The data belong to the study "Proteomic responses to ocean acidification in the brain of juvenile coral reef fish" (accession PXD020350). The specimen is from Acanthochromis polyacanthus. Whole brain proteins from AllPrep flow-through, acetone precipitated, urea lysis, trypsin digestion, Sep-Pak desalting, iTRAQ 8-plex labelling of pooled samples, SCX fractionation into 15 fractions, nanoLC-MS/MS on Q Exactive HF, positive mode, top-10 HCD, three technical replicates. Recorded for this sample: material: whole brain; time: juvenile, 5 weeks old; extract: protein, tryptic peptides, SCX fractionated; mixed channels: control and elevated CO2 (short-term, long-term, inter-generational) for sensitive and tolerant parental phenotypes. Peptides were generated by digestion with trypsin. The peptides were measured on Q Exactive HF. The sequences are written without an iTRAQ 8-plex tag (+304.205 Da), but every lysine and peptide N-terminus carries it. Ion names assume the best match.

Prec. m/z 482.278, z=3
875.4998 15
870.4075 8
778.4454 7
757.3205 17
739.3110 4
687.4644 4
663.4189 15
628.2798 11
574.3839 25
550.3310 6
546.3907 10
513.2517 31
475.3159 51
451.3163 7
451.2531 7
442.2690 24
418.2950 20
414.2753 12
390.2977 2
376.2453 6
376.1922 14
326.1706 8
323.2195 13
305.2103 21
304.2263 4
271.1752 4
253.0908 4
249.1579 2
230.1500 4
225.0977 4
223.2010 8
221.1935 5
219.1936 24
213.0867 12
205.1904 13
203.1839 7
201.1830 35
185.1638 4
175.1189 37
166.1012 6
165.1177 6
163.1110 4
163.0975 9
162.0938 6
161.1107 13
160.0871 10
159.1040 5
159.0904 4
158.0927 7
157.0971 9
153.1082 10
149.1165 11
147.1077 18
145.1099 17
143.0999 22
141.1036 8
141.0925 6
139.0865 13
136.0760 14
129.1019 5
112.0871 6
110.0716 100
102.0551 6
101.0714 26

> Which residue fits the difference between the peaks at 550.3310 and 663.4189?
Gap of 113.0879 observed, consistent with residue mass 113.0841 for leucine or isoleucine (L/I).

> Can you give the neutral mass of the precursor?
Neutral mass = 3 × (m/z − 1.00728) = 1443.812 Da.

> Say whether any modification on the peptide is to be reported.
No modification to report.

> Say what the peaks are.
175.1189 -> y1, 550.3310 -> y4, 663.4189 -> y5, 778.4454 -> y6, 875.4998 -> y7, 442.2690 -> b1, 158.0927 -> y1-NH3, 271.1752 -> y2-NH3, 414.2753 -> a1, 326.1706 -> internal-PDL, 101.0714 -> imm(Q), 110.0716 -> imm(H), 112.0871 -> imm(R-NH3), 136.0760 -> imm(Y), 305.2103 -> intact tag

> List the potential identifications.
1) HQPDLVYLR	99%
Apparently also in the isolation window: LGVIEDHSNR, 3+, precursor 481.93. Ions: 376.1922 -> y3, 475.3159 -> b2, 513.2517 -> y4, 574.3839 -> b3, 628.2798 -> y5, 757.3205 -> y6, 870.4075 -> y7